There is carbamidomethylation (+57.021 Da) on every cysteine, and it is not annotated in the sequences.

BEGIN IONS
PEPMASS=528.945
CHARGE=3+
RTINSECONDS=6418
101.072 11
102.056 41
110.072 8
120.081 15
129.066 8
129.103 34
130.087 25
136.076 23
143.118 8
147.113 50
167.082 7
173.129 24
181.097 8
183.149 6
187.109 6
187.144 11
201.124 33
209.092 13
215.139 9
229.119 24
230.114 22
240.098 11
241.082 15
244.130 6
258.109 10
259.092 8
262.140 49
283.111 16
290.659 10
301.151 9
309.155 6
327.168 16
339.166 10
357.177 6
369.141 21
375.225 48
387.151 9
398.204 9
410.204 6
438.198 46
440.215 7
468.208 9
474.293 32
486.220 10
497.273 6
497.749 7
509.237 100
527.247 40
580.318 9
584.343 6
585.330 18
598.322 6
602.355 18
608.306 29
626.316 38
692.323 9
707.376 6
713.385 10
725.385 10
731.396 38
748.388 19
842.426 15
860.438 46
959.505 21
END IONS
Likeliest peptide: EPTQAVVEEQVLDK
Probability correct: 99%
Close rivals: none
Modified residues: none | Theoretical neutral mass: 1583.8043 Da | Cleavages seen: 9 of 13
Interpreted peaks: 509.237: b5-H2O, 147.113: y1, 262.140: y2, 375.225: y3, 438.198: b4-H2O, 860.438: y7, 102.056: a1, 527.247: b5, 626.316: b6, 731.396: y6, 129.103: y1-H2O, 201.124: VE-CO internal, 474.293: y4, 608.306: b6-H2O, 130.087: y1-NH3, 229.119: VE internal, 230.114: TQ internal, 959.505: y8, 369.141: EEQ-H2O internal, 602.355: y5, 585.330: y5-NH3, 327.168: PTQ internal, 241.082: EE-H2O internal, 842.426: y7-H2O, 209.092: b2-H2O, 240.098: EQ-H2O internal, 101.072: Imm-Q, 725.385: b7, 339.166: EQV-H2O internal, 258.109: EQ internal, 486.220: VEEQ internal, 713.385: y6-H2O, 387.151: EEQ internal, 301.151: TQA internal, 398.204: PTQA internal, 259.092: EE internal, 497.273: PTQAV internal, 309.155: PTQ-H2O internal, 598.322: a6, 357.177: EQV internal, 584.343: y5-H2O, 707.376: b7-H2O, 244.130: y2-H2O

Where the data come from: Material from Homo sapiens was analysed. The sample: material: colorectal tissue, microdissected cells (FFPE); clinical group: cancer. The sample was digested using trypsin. Fragmented using HCD.